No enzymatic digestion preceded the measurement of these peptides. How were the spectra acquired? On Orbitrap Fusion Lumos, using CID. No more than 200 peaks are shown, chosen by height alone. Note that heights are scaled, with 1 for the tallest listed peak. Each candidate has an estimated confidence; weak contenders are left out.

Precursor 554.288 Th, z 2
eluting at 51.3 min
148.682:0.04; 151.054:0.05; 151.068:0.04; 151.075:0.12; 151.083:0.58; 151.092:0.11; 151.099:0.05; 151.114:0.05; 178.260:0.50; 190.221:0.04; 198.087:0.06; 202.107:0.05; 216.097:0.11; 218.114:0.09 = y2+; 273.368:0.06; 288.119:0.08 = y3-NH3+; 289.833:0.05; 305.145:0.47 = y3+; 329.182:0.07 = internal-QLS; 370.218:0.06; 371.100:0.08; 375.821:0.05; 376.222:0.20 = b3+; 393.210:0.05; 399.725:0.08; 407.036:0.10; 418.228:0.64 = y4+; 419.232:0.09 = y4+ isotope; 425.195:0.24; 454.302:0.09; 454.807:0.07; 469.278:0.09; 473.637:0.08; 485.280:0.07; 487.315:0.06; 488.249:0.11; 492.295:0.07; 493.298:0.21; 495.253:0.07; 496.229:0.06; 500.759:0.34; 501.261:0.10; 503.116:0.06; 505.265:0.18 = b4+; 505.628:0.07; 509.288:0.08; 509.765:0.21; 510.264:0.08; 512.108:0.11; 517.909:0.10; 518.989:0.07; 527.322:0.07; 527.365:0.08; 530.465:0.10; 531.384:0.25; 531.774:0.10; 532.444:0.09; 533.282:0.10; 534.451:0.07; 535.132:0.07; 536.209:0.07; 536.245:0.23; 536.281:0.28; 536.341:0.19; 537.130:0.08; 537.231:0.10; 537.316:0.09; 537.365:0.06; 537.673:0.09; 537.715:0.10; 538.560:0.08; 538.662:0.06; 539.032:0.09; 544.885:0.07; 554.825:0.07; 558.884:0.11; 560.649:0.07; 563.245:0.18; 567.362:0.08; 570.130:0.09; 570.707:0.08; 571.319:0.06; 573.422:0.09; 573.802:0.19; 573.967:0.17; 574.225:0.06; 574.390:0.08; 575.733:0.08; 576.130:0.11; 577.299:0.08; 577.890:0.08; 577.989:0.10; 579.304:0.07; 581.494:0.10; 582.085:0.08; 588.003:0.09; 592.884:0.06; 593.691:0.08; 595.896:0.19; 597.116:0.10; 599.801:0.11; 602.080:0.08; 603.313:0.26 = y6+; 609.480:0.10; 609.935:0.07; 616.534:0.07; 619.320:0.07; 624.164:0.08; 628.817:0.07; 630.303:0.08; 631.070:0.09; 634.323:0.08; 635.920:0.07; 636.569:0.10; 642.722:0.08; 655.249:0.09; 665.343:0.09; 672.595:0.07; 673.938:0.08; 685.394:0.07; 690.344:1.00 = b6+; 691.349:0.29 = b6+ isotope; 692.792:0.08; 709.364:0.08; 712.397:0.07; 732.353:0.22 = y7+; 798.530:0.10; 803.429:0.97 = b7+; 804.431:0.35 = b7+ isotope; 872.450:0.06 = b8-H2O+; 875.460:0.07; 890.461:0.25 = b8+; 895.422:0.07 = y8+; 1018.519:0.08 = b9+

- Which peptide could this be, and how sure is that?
  LVYEGQLSQA
Confidence in the match: 99%
Alternatives: none found